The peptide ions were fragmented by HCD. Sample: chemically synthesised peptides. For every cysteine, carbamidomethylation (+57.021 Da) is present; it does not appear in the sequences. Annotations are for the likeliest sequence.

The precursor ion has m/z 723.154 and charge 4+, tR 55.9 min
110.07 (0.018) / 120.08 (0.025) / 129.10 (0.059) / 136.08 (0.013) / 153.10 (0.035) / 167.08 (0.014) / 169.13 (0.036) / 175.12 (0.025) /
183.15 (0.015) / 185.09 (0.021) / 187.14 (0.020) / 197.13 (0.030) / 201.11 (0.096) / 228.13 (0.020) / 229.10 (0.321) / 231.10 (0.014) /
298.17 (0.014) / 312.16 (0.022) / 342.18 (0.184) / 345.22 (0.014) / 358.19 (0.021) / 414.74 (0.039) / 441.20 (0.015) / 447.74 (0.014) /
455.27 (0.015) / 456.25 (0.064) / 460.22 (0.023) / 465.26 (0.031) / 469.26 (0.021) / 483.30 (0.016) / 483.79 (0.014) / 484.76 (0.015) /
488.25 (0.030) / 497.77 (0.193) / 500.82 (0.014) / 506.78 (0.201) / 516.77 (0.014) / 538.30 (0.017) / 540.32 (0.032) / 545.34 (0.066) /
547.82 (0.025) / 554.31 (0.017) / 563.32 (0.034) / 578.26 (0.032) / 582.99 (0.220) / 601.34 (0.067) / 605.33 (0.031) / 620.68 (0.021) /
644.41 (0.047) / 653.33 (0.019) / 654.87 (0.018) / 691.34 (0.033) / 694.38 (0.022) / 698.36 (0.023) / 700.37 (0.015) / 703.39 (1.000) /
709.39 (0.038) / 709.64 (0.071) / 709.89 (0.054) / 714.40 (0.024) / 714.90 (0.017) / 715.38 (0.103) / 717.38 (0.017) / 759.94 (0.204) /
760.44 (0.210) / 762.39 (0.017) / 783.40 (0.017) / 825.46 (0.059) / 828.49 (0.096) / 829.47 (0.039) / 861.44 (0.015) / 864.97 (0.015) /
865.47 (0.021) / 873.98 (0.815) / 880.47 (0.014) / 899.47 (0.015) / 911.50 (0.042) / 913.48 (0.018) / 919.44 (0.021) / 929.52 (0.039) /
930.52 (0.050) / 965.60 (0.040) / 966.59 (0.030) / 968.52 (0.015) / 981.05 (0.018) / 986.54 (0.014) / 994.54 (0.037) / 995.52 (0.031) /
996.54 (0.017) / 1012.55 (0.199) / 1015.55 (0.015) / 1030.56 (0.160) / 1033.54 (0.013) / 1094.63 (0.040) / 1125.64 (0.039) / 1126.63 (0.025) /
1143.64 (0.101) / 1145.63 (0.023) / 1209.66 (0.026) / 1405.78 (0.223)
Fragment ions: 175.12 -> y1; 345.22 -> y3; 545.34 -> y5; 644.41 -> y6; 965.60 -> y9; 483.30 -> y9++; 1094.63 -> y10; 547.82 -> y10++; 1209.66 -> y11; 605.33 -> y11++; 654.87 -> y12++; 1405.78 -> y13; 703.39 -> y13++; 469.26 -> y13+++; 759.94 -> y14++; 825.46 -> y15++; 873.98 -> y16++; 582.99 -> y16+++; 930.52 -> y17++; 620.68 -> y17+++; 981.05 -> y18++; 488.25 -> b4; 601.34 -> b5; 715.38 -> b6; 358.19 -> b6++; 414.74 -> b7++; 929.52 -> b8; 465.26 -> b8++; 1030.56 -> b9; 1143.64 -> b10; 694.38 -> y13-H2O++; 864.97 -> y16-H2O++; 865.47 -> y16-NH3++; 698.36 -> b6-NH3; 911.50 -> b8-H2O; 456.25 -> b8-H2O++; 1012.55 -> b9-H2O; 506.78 -> b9-H2O++; 1125.64 -> b10-H2O; 1126.63 -> b10-NH3; 563.32 -> b10-H2O++; 169.13 -> int(PV-CO); 197.13 -> int(PV); 201.11 -> int(PM-CO); 228.13 -> int(IN); 229.10 -> int(PM); 312.16 -> int(PVD); 342.18 -> int(LPM); 441.20 -> int(PVDE); 455.27 -> int(LPMI); 538.30 -> int(PMIPV); 578.26 -> int(PVDEH); 653.33 -> int(PMIPVD); 691.34 -> int(PVDEHL); 110.07 -> Imm-H; 760.44 -> y14++ iso1
Candidates:
1. KMEVINLTTLPMIPVDEHLAVSLVAR, probability 0.99
PTMs: none
Matched intensity: 81%
Cleavages seen: 18 of 25
Observed mass: 2888.587 Da